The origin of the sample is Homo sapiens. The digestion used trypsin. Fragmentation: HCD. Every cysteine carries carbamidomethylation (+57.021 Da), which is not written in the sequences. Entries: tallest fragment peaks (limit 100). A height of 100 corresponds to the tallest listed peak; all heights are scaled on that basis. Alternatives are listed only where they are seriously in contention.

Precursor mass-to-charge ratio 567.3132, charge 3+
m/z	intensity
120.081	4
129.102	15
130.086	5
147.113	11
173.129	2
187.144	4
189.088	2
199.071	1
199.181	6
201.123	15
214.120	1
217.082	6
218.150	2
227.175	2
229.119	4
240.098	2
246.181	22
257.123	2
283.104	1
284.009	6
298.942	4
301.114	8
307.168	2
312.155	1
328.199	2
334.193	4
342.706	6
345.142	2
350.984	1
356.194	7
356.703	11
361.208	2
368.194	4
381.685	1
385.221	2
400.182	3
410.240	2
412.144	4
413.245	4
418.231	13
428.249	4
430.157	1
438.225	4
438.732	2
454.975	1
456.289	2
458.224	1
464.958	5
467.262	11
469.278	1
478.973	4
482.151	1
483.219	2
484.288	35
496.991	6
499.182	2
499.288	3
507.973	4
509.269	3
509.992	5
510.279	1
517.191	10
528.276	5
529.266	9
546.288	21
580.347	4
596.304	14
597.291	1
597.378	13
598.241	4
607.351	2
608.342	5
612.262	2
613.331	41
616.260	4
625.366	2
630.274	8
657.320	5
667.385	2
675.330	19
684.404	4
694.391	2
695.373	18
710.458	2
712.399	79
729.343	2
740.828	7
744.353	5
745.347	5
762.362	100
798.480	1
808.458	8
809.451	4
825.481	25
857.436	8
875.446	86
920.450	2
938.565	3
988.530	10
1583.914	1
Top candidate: DIKAANVLLSEQGDVK
Confidence: 99%
Elemental formula: C73H126N20O26
Share of listed intensity explained: 75%
Observed mass: 1698.918 Da
Interpreted peaks:
y7	762.362
y8	875.446
b7	712.399
b6	613.331
b8	825.481
y2	246.181
y5	546.288
y6	675.330
b7-NH3	695.373
y1-H2O	129.102
a2	201.123
b6-NH3	596.304
y4	418.231
b7^2	356.703
y1	147.113
y9	988.530
y5-NH3	529.266
y8-H2O	857.436
int(QGD)	301.114
b8-NH3	808.458
int(AANV)	356.194
int(LL-CO)	199.181
int(SE)	217.082
y7-H2O	744.353
y1-NH3	130.086
y6-H2O	657.320
y5-H2O	528.276
b8^2	413.245
b4	428.249
a7	684.404
y8^2	438.225
b2	229.119
int(QGDV)	400.182
b5	499.288
b9	938.565
int(KAAN)	385.221
y3	361.208
b7-H2O	694.391
b6^2	307.168
b4-H2O	410.240
int(SEQ)	345.142
int(AAN)	257.123
int(LL)	227.175
int(SE-CO)	189.088
y7^2	381.685
int(EQGD)	430.157
int(NV)	214.120
int(SE-H2O)	199.071
int(LSEQ)	458.224